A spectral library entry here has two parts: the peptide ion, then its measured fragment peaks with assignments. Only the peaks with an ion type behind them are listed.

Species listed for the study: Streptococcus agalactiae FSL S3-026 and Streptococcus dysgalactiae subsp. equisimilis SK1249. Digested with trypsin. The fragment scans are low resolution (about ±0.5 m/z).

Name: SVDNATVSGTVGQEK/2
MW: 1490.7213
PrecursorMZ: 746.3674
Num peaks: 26
461.17 34 y4
462.20 7 y4 13C
469.18 11 b5-H2O
487.20 13 b5
560.27 10 y5
570.27 9 b6-H2O
588.29 8 b6
653.45 21 y13^2+
669.32 27 b7-H2O
687.29 23 b7
688.34 11 b7 13C
718.37 45 y7
719.39 20 y7 13C
737.49 24 parent-H2O^2+
774.39 9 b8
805.40 100 y8
806.37 44 y8 13C
904.36 25 y9
905.48 15 y9 13C
1005.50 28 y10
1006.49 15 y10 13C
1013.45 14 b11-H2O
1031.46 9 b11
1076.58 7 y11
1088.60 7 b12
1216.47 7 b13
Confidence in the match: 99%

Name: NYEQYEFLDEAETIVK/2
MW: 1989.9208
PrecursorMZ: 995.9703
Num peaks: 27
460.31 28 y4
589.49 30 y5
660.51 25 y6
698.31 35 b5
789.45 29 y7
810.35 24 b6-NH3
827.36 43 b6
828.31 21 b6 13C
904.52 100 y8
905.48 54 y8 13C
957.49 20 b7-NH3
974.38 52 b7
975.39 21 b7 13C
1017.55 55 y9
1018.57 36 y9 13C
1087.55 41 b8
1088.55 28 b8 13C
1164.62 87 y10
1165.64 62 y10 13C
1293.62 75 y11
1294.69 49 y11 13C
1402.60 20 b11
1456.74 49 y12
1457.77 43 y12 13C
1531.68 29 b12
1584.90 24 y13
1585.89 18 y13 13C
Confidence in the match: 99%

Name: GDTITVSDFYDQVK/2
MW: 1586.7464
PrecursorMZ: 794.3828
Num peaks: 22
488.29 10 b5
489.28 26 y4
569.29 38 b6-H2O
570.29 13 b6-H2O 13C
587.35 32 b6
652.35 14 y5
656.33 12 b7-H2O
674.25 14 b7
771.37 12 b8-H2O
914.44 30 y7
915.49 17 y7 13C
936.44 11 b9
1001.45 100 y8
1002.52 58 y8 13C
1081.47 20 b10-H2O
1082.45 13 b10-H2O 13C
1099.47 11 b10
1100.50 25 y9
1101.55 20 y9 13C
1201.55 34 y10
1202.54 25 y10 13C
1441.68 16 b13
Confidence in the match: 99%

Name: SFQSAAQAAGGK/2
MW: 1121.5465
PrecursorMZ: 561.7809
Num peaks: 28
207.00 7 a2
235.12 8 b2
261.11 25 y3
332.18 12 y4
363.13 16 b3
403.23 19 y5
444.88 97 y10^2+
450.18 9 b4
503.24 16 b5-H2O
521.22 36 b5
522.24 9 b5 13C
531.29 25 y6
532.29 9 y6 13C
552.92 100 parent-H2O^2+
592.28 17 b6
602.35 69 y7
603.36 23 y7 13C
673.39 17 y8
674.36 6 y8 13C
720.33 13 b7
760.39 51 y9
761.39 21 y9 13C
791.39 10 b8
862.38 30 b9
863.43 13 b9 13C
888.49 20 y10
889.52 8 y10 13C
919.47 9 b10
Confidence in the match: 99%